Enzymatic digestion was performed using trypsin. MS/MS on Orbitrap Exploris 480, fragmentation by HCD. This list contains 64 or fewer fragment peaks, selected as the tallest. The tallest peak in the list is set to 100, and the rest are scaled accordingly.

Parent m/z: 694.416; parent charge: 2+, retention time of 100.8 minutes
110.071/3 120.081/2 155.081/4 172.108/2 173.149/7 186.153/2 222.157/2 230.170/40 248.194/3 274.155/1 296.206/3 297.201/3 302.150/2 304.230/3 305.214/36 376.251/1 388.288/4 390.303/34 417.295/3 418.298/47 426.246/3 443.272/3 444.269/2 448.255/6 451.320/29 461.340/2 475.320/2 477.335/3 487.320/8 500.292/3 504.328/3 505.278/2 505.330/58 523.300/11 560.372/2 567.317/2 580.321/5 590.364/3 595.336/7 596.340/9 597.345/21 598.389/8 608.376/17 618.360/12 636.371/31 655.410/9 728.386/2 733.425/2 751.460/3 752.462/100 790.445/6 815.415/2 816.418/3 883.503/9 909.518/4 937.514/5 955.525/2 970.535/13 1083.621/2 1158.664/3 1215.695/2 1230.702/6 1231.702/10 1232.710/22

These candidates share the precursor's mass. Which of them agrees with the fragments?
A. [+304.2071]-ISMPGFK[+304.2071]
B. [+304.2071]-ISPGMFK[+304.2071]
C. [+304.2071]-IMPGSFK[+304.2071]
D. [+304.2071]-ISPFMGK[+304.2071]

[+304.2071]-ISMPGFK[+304.2071], option A. Matches (b and y ions) = 12 for A, 8 for B, 6 for C and 6 for D.

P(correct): 0.99
Identified fragments:
- immonium F, 120.081
- int(PG), 155.081
- int(PGF), 302.150
- tag ion, 305.214
- a1+, 390.303
- b1+, 418.298
- y1+, 451.320
- a2+, 477.335
- b2-H2O+, 487.320
- b2+, 505.330
- y2+, 598.389
- a3+, 608.376
- b3-H2O+, 618.360
- b3+, 636.371
- y3+, 655.410
- b4+, 733.425
- y4+, 752.462
- b5+, 790.445
- y5+, 883.503
- a6+, 909.518
- b6+, 937.514
- y6+, 970.535